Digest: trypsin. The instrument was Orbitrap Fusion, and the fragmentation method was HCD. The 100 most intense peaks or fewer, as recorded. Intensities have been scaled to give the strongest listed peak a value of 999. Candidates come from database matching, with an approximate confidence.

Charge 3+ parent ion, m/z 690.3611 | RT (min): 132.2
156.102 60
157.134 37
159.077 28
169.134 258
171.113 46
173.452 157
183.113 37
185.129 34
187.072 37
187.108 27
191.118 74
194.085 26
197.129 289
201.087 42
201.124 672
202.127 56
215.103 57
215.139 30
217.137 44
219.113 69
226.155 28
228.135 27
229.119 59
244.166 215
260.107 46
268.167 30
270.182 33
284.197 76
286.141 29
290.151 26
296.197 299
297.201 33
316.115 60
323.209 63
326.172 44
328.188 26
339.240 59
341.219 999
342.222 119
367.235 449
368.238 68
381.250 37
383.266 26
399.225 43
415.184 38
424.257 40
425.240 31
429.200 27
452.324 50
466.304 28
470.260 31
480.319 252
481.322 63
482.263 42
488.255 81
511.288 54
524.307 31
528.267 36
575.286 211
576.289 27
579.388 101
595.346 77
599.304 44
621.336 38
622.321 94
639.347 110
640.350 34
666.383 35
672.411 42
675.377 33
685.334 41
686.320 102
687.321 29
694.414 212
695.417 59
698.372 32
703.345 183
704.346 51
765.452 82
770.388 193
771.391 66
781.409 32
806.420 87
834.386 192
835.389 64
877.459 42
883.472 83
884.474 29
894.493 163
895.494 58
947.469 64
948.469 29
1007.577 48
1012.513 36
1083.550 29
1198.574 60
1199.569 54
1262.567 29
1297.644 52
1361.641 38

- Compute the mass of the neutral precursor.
  2068.061 Da, obtained as 3 × (m/z − 1.00728).

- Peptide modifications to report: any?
  Yes, it has oxidation on M16.

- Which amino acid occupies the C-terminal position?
  K = lysine.

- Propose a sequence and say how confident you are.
  DIPVVAIVDAELMQSM[Oxidation]PPK
Probability correct: 99%

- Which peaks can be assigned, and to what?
  244.166 y2, 341.219 y3, 171.113 y3^2, 488.255 y4, 575.286 y5, 703.345 y6, 834.386 y7, 947.469 y8, 1262.567 y11, 1361.641 y12, 229.119 b2, 326.172 b3, 425.240 b4, 524.307 b5, 595.346 b6, 226.155 y2-18, 323.209 y3-18, 424.257 y4-64, 511.288 y5-64, 639.347 y6-64, 685.334 y6-18, 686.320 y6-17, 770.388 y7-64, 883.472 y8-64, 1012.513 y9-64, 1083.550 y10-64, 1198.574 y11-64, 1297.644 y12-64, 201.124 a2, 270.182 internal VVA, 284.197 internal VAI, 286.141 internal VDA, 296.197 internal PVV, 316.115 internal DAE, 328.188 internal IVD, 367.235 internal PVVA, 383.266 internal VVAI, 399.225 internal AIVD, 415.184 internal VDAE, 429.200 internal DAEL, 480.319 internal PVVAI, 579.388 internal PVVAIV, 202.127 a2 iso1, 297.201 internal PVV iso1, 342.222 y3 iso1, 368.238 internal PVVA iso1, 481.322 internal PVVAI iso1, 576.289 y5 iso1, 640.350 y6-64 iso1, 687.321 y6-17 iso1, 704.346 y6 iso1, 771.391 y7-64 iso1, 835.389 y7 iso1, 884.474 y8-64 iso1, 948.469 y8 iso1, 1199.569 y11-64 iso1

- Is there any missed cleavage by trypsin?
  No missed cleavages.

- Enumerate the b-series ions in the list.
  b2, b3, b4, b5 and b6.

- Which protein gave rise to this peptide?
  Alcohol dehydrogenase, iron-dependent (HMPREF0397_0443, D5RB58), residues 168 to 186.